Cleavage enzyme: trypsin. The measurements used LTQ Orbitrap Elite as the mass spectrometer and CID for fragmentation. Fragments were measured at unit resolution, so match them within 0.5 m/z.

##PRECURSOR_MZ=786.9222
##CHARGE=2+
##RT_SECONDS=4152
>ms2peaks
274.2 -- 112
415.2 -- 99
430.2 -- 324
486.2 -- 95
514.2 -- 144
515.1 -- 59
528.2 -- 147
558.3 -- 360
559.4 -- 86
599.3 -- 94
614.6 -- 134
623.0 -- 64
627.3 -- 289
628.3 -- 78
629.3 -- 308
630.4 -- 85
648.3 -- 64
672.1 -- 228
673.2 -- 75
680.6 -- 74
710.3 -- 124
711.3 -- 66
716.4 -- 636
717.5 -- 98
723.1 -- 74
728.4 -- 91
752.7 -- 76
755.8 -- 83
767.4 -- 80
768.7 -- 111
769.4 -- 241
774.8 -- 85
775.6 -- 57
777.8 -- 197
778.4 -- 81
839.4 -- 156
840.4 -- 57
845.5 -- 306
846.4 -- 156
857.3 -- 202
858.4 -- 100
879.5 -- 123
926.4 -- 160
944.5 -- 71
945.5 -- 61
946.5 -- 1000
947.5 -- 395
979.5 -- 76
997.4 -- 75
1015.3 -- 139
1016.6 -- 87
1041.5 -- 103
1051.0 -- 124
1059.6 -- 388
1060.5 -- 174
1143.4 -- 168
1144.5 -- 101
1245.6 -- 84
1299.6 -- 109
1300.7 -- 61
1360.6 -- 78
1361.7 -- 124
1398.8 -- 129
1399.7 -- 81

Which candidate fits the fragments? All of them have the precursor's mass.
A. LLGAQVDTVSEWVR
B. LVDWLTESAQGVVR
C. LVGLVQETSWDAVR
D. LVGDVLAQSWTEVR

Answer: B (LVDWLTESAQGVVR).

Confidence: 0.99
Fragment assignments:
274.2,y2
430.2,y4
486.2,a4
514.2,b4
515.1,b4 isotope
558.3,y5
559.4,y5 isotope
599.3,a5
627.3,b5
628.3,b5 isotope
629.3,y6
630.4,y6 isotope
710.3,b6-H2O
716.4,y7
717.5,y7 isotope
728.4,b6
777.8,parent-H2O++
839.4,b7-H2O
840.4,b7-H2O isotope
845.5,y8
846.4,y8 isotope
857.3,b7
858.4,b7 isotope
926.4,b8-H2O
944.5,b8
946.5,y9
947.5,y9 isotope
997.4,b9-H2O
1041.5,y10-H2O
1059.6,y10
1060.5,y10 isotope
1143.4,b10
1144.5,b10 isotope
1245.6,y11
1299.6,b12
1300.7,b12 isotope
1360.6,y12
1398.8,b13
1399.7,b13 isotope